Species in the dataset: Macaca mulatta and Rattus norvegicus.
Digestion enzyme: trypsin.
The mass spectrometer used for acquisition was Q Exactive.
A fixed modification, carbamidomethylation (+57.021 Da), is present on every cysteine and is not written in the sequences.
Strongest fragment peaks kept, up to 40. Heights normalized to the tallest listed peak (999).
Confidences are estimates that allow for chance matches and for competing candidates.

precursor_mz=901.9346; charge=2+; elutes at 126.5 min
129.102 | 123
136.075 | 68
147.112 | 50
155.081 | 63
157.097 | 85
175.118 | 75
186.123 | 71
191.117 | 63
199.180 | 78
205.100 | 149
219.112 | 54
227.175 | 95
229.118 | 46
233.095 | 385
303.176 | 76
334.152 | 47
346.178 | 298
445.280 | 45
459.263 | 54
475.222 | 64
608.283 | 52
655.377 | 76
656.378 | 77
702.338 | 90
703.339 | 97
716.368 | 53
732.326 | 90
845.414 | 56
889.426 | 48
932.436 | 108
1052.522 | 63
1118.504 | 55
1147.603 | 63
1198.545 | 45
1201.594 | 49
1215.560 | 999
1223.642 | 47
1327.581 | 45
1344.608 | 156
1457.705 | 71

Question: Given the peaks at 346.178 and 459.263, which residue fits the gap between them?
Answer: The gap equals 113.085 and corresponds to leucine or isoleucine (L/I), which has a residue mass of 113.084.

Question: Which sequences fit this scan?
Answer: TMLLQ[Deamidated]PGESLGSYSYR, 0.99

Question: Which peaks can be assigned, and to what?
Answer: 136.075: Y immonium; 155.081: internal-PG; 175.118: y1; 199.180: internal-LL-CO; 205.100: a2; 227.175: internal-LL; 233.095: b2; 346.178: b3; 459.263: b4; 608.283: y11 2+; 732.326: y6; 845.414: y7; 932.436: y8; 1118.504: y10; 1198.545: b12-NH3; 1215.560: y11; 1327.581: y12-NH3; 1344.608: y12; 1457.705: y13

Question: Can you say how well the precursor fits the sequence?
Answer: The expected m/z is 901.9351, making the error -0.6 ppm.

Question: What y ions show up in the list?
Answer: y1, y6, y7, y8, y10, y11, y12 and y13.

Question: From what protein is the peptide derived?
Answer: Prostaglandin-H2 D-isomerase (EGK_07166, G7NEV6, Macaca mulatta), residues 93 to 108; it is shared, with other genes numbering 1.

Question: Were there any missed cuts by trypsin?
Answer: Missed sites: 0.